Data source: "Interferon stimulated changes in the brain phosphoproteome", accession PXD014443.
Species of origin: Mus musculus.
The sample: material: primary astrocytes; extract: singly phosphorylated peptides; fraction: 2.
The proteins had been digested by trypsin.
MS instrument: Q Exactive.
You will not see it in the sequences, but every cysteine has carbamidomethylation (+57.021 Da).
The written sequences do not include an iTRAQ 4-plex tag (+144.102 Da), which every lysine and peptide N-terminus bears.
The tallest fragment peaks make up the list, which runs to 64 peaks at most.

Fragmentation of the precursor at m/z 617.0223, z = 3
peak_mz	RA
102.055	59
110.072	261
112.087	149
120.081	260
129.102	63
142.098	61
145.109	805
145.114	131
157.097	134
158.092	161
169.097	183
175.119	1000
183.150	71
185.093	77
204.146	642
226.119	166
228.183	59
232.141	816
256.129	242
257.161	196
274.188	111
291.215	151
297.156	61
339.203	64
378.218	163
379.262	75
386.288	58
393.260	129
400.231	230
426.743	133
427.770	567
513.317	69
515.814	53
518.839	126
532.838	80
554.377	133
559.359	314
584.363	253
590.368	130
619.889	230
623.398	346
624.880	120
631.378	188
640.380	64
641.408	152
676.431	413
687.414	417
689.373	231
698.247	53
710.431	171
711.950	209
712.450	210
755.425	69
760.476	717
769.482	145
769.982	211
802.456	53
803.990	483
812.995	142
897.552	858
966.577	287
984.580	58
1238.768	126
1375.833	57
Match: SPALKS[+79.9663]PLQSVVVR (99%)
Molecular formula: C74[13C]6H142N21[15N]2O24P | Backbone bonds with an ion: 10 of 13 | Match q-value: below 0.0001 | Protein match: Thyroid hormone receptor-associated protein 3 (Thrap3, Q569Z6) | Location: 248-261 | Precursor neutral mass: 1848.045 Da | Order taken from the database: P2-A3, P7-L8
Peaks accounted for: {"y1": 175.119, "y2": 274.188, "y5": 559.359, "y6": 687.414, "y8": 897.552, "b1": 232.141, "b3": 400.231, "b4": 513.317, "b5²⁺": 393.260, "b10²⁺": 689.373, "y1-NH3": 158.092, "y2-NH3": 257.161, "y9-H3PO4": 966.577, "y10-H3PO4": 1238.768, "y10-H3PO4²⁺": 619.889, "y11-H3PO4²⁺": 676.431, "y12-H3PO4²⁺": 711.950, "y13-H3PO4²⁺": 760.476, "b6-H3PO4²⁺": 427.770, "b8-H3PO4²⁺": 532.838, "b10-H3PO4²⁺": 640.380, "a1": 204.146, "p-H3PO4³⁺": 584.363, "internal PA": 169.097, "internal PLQ": 339.203, "internal LK": 386.288, "internal PALK": 554.377, "immonium R-NH3": 112.087, "whole tag": 145.109, "y12-H3PO4²⁺ isotope": 712.450}